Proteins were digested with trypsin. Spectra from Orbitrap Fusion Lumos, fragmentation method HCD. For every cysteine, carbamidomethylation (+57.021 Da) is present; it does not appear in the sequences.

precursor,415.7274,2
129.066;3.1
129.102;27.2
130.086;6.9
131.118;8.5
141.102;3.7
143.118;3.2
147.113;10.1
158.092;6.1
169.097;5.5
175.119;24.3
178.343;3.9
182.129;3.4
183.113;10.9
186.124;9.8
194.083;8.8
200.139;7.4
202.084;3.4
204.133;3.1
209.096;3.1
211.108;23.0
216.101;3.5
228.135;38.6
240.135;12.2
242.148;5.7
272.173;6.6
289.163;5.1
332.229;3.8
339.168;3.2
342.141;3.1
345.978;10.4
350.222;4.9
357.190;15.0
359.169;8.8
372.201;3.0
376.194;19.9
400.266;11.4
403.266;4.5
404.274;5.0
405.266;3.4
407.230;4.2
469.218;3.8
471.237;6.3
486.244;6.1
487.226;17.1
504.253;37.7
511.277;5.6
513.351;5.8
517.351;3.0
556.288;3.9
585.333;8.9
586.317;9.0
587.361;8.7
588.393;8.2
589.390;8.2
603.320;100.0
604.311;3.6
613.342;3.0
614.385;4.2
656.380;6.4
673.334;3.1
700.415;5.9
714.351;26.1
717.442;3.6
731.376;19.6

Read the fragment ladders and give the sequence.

For precursor m/z 415.7274 and charge 2+: neutral mass 829.440 Da.

The y series goes from the C-terminus, and its starting value is water plus a proton (19.018):
y1 175.119: +156.101 = R
y2 289.163: +114.044 = N
y3 376.194: +87.031 = S
y4 504.253: +128.059 = Q
y5 603.320: +99.067 = V
y6 731.376: +128.056 = Q
From the final y ion to the whole peptide (MH+): 99.07 = V

The matched sequence, VQVQSNR, has a theoretical mass of 829.441 Da.

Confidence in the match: 99%
What each peak is: 158.092 (y1-NH3) | 175.119 (y1) | 200.139 (a2) | 202.084 (int SN) | 211.108 (b2-NH3) | 228.135 (b2) | 289.163 (y2) | 357.190 (y6-H2O++) | 359.169 (y3-NH3) | 376.194 (y3) | 486.244 (y4-H2O) | 487.226 (y4-NH3) | 504.253 (y4) | 603.320 (y5) | 714.351 (y6-NH3) | 731.376 (y6)